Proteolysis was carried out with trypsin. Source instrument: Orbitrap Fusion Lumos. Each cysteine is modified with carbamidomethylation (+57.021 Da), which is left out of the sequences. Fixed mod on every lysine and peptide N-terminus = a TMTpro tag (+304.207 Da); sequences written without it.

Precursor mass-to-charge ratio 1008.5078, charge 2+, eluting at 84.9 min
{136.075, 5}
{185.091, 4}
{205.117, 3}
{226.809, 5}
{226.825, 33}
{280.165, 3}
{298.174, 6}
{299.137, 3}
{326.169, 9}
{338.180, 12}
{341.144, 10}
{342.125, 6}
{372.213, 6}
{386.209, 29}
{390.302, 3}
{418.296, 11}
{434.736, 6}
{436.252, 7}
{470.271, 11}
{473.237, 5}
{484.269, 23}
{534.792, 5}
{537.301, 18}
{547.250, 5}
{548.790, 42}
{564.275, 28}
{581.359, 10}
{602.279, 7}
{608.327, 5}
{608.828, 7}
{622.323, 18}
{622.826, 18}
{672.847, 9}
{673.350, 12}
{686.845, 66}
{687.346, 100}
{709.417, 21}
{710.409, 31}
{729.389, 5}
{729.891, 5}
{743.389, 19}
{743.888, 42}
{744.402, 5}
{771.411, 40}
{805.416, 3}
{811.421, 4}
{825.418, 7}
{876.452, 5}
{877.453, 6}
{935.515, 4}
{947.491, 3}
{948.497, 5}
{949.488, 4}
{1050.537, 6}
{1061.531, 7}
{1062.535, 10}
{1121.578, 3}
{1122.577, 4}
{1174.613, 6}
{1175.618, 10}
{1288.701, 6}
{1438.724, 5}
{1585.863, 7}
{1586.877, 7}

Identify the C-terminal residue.
Valine, symbol V.

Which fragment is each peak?
205.117 y2
436.252 b1
537.301 b2
771.411 b4
548.790 b7++
622.323 b8++
686.845 b9++
743.389 b10++
326.169 internal PVE
473.237 internal PVEF
602.279 internal PVEFE
136.075 imm. Y
622.826 b8++ M+1
687.346 b9++ M+1

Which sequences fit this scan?
MTPHPVEFELYYSV [very strong]